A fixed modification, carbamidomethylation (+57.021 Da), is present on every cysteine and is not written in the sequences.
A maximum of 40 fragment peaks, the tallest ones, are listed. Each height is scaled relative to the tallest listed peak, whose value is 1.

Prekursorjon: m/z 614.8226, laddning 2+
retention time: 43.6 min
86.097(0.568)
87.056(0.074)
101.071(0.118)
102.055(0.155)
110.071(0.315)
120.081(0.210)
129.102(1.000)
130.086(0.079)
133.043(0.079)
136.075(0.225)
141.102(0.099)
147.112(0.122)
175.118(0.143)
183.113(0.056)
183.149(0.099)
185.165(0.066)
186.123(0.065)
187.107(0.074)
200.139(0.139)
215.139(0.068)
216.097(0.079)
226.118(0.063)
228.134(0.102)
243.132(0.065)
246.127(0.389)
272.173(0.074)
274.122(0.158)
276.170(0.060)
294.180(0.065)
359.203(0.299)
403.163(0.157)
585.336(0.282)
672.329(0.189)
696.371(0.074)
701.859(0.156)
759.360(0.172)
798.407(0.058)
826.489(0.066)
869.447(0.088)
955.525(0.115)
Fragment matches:
- y1 +K, 147.112
- y5, 585.336
- y7 +LQ, 826.489
- y8 +E, 955.525
- b2 +CL, 274.122
- b3 +E, 403.163
- y1-H2O, 129.102
- y1-NH3, 130.086
- y6-NH3, 696.371
- a1, 133.043
- a2, 246.127
- immonium L/I, 86.097
- immonium N, 87.056
- immonium Q, 101.071
- immonium E, 102.055
First choice: CLELQPNNLK (confidence 90%)
Formula: C52H89N15O17S
Calculated monoisotopic mass: 1227.6282 Da
Share of listed intensity explained: 53%
Cleavages seen: 4 of 9
Protein's organism: Homo sapiens

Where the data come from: Sample source (organism): Homo sapiens. Proteins were subjected to digestion with trypsin. Note that the data were acquired on Q Exactive HF with HCD fragmentation.